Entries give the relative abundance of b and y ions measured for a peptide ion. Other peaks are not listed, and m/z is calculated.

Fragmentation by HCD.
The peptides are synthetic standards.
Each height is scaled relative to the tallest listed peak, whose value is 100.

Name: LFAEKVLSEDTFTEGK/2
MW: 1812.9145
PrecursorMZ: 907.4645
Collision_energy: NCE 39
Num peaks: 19
147.113 19 y_1
204.134 63 y_2
261.160 100 b_2
332.197 34 b_3
333.177 22 y_3
434.225 43 y_4
461.239 15 b_4
581.293 23 y_5
589.334 6 b_5
682.341 17 y_6
688.403 28 b_6
797.368 10 y_7
801.487 4 b_7
926.410 7 y_8
1013.442 22 y_9
1126.526 19 y_10
1225.595 12 y_11
1233.636 3 b_11
1353.690 3 y_12

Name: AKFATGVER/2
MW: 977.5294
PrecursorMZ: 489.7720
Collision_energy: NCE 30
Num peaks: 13
175.119 5 y_1
200.139 23 b_2
304.162 5 y_2
347.208 9 b_3
403.230 1 y_3
418.245 2 b_4
454.253 12 y_8^2
460.251 8 y_4
519.293 1 b_5
561.299 18 y_5
632.336 37 y_6
779.405 100 y_7
907.500 1 y_8

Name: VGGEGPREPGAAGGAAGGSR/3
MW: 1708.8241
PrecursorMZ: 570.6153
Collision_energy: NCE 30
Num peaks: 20
157.097 20 b_2
214.119 8 b_3
376.194 50 y_4
447.231 63 y_5
504.249 35 b_11^2
518.268 19 y_6
539.767 19 b_12^2
575.290 36 y_7
596.789 23 b_14^2
632.307 95 b_15^2
632.311 95 y_8
655.832 27 y_15^2
684.342 70 y_16^2
703.348 30 y_9
748.864 14 y_17^2
777.374 43 y_18^2
782.379 13 b_8
805.885 100 y_19^2
936.453 13 b_10
1007.490 28 b_11

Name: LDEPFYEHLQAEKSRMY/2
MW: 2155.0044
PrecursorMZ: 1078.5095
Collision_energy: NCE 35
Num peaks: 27
229.118 34 b_2
358.161 19 b_3
469.223 7 y_3
556.255 27 y_4
563.290 5 y_9^2
602.282 10 b_5
631.819 22 y_10^2
684.350 34 y_5
696.340 11 y_11^2
765.345 8 b_6
777.872 24 y_12^2
813.392 28 y_6
851.406 16 y_13^2
884.429 52 y_7
894.388 7 b_7
899.933 100 y_14^2
964.454 18 y_15^2
1012.488 97 y_8
1031.447 18 b_8
1125.572 75 y_9
1144.531 11 b_9
1262.631 87 y_10
1272.589 6 b_10
1391.674 58 y_11
1554.737 27 y_12
1701.805 14 y_13
1798.858 11 y_14